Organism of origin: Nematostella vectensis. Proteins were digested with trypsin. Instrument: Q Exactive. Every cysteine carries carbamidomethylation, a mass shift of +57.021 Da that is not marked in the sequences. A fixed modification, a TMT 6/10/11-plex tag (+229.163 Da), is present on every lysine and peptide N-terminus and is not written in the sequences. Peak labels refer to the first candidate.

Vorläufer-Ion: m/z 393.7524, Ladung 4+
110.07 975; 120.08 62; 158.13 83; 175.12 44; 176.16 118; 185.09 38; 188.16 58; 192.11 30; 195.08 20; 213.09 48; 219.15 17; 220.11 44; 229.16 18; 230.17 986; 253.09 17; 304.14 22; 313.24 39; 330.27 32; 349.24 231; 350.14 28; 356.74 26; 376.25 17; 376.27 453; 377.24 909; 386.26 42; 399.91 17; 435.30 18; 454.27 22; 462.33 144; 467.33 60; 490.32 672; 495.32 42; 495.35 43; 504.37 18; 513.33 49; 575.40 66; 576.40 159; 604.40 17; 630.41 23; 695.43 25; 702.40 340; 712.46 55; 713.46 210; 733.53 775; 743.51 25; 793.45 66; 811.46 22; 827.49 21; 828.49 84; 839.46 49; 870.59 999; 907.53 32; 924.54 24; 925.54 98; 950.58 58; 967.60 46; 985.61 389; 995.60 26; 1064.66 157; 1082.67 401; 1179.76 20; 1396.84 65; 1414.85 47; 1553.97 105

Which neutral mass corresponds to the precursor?
M = (m/z − 1.00728) × 4 = 1570.980 Da.

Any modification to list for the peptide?
No, there is none to report.

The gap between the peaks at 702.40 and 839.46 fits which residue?
The residue mass of histidine (H) is 137.06, which matches the gap of 137.06.

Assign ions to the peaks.
376.27 (y1 +K), 733.53 (y2 +K), 870.59 (y3 +H), 985.61 (y4 +D), 1082.67 (y5 +P), 377.24 (b1 +F), 490.32 (b2 +I), 702.40 (b4 +PD), 839.46 (b5 +H), 967.60 (y4-18), 1064.66 (y5-18), 349.24 (a1), 462.33 (a2), 811.46 (a5), 185.09 (int(PD-28)), 213.09 (int(PD)), 253.09 (int(DH)), 350.14 (int(PDH)), 467.33 (int(HK-28)), 495.32 (int(HK)), 110.07 (immonium H), 120.08 (immonium F), 230.17 (intact tag)

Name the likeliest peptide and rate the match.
{"FIPDHKK": "firm, 99%"}